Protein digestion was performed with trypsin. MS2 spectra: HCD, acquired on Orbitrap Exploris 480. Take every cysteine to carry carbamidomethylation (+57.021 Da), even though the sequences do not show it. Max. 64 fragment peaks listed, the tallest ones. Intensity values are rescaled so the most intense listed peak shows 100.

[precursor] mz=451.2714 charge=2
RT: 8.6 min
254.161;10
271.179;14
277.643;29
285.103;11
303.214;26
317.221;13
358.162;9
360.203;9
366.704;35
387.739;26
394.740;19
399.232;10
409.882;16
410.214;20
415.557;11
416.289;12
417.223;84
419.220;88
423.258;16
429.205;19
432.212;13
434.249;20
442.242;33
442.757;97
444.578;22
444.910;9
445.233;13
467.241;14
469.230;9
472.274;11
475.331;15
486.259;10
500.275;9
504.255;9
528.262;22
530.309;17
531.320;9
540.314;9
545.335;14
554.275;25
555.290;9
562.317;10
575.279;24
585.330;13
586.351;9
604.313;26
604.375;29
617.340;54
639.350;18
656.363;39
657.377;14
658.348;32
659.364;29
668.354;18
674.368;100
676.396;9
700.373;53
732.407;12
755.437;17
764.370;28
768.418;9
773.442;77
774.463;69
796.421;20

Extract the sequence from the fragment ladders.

The precursor is at m/z 451.2714, its charge is 2+, and its neutral mass is 900.528 Da.

y series, read from the C-terminus, starting from water plus a proton (19.018):
y(n) 317.221: +298.203 = unidentified residues
y(n) 416.289: +99.068 = V
y(n) 545.335: +129.046 = E
y(n) 674.368: +129.033 = E
y(n) 773.442: +99.074 = V
MH+ - last y ion: 128.09 = K

The b-ion series, read from the N-terminus, with a start of 1.007 (one proton):
b(n) 486.259: +485.252 = unidentified residues
b(n) 585.330: +99.071 = V
b(n) 656.363: +71.033 = A
b(n) 755.437: +99.074 = V
The whole peptide (MH+ - H2O) lies 128.09 above the last b ion, matching K

The spectrum is assigned to KVEEVAVK, calculated mass 900.528 Da.

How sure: 99%
Identified fragments: y3 (317.221); int. VEE (358.162); y4 (416.289); precursor-NH3++ (442.757); b4-NH3 (469.230); b4 (486.259); y5 (545.335); b5 (585.330); b6-NH3 (639.350); b6 (656.363); y6 (674.368); b7 (755.437); y7 (773.442)
Further peaks fit a co-eluting peptide: RPYPPGQHGQGR, 3+, precursor 450.57. Ions: b2 (254.161); y3 (360.203); y4 (417.223); b6 (668.354); b7 (796.421)